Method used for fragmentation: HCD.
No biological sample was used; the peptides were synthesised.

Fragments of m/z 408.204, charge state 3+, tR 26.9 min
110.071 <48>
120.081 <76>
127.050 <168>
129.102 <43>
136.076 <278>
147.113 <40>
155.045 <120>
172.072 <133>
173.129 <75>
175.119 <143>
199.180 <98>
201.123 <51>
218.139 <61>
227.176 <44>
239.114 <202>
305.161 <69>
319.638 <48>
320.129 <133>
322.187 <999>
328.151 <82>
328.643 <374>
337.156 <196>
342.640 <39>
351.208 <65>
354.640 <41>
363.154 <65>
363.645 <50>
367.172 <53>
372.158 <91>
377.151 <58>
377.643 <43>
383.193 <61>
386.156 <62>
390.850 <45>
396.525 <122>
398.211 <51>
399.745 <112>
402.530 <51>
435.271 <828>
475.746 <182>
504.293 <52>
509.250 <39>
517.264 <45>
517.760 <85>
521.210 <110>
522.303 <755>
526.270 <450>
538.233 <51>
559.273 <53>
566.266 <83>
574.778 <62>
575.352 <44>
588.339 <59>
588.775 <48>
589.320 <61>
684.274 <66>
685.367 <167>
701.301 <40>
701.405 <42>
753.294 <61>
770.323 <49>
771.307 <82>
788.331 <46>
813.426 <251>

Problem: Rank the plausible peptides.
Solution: GNTHQYSIFR [0.99]

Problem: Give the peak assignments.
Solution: 110.071 immonium H, 120.081 immonium F, 136.076 immonium Y, 155.045 b2-17, 172.072 b2, 173.129 SI-28 internal, 175.119 y1, 201.123 SI internal, 218.139 y3^2, 239.114 TH internal, 305.161 y2-17, 322.187 y2, 342.640 b6-17^2, 367.172 THQ internal, 386.156 b7-17^2, 398.211 y6-18^2, 402.530 prec-17^3, 435.271 y3, 475.746 y7^2, 504.293 y4-18, 517.264 y8-18^2, 517.760 y8-17^2, 521.210 b5-17, 522.303 y4, 526.270 y8^2, 538.233 b5, 574.778 y9-17^2, 684.274 b6-17, 685.367 y5, 701.301 b6, 770.323 b7-18, 771.307 b7-17, 788.331 b7, 813.426 y6

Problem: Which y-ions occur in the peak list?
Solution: y1, y2, y3, y4, y5, y6, y7 and y8.

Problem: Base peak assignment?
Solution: Peak at m/z 322.187, assigned y2: the last 2 residues (FR), charge 1+.

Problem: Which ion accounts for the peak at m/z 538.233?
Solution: m/z 538.233, ion b5, the first 5 residues (GNTHQ), charge 1+.